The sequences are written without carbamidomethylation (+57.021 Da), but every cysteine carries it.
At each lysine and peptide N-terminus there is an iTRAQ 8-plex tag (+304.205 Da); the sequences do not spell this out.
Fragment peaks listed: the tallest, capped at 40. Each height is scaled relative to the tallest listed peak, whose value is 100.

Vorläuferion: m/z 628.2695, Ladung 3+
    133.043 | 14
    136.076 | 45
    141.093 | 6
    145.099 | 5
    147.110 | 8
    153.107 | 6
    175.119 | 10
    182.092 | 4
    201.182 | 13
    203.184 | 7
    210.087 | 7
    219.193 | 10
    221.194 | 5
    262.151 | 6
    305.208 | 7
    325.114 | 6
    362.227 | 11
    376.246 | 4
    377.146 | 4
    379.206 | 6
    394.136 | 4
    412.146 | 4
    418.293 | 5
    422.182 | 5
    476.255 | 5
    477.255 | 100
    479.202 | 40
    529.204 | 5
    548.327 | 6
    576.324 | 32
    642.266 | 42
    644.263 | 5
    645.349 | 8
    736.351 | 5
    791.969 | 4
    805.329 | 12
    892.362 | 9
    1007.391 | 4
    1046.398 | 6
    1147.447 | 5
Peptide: GDVCTGN(-nh3)SYYGCSR (favoured, 70%)
Neutral mass: 1881.787 Da
Fragment annotation:
133.04,imm(C(cam))
136.08,imm(Y)
175.12,y1
262.15,y2
422.18,y3
477.26,b2
479.20,y4
576.32,b3
642.27,y5
736.35,b4
805.33,y6
892.36,y7
1046.40,y9
1147.45,y10

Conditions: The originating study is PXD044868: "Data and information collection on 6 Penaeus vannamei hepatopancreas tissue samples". The analysed material came from Penaeus vannamei. Recorded for this sample: material: hepatopancreas; treatment: white spot syndrome virus infection; time: 12 h post infection. The digestion used trypsin. These spectra were measured on Q Exactive HF.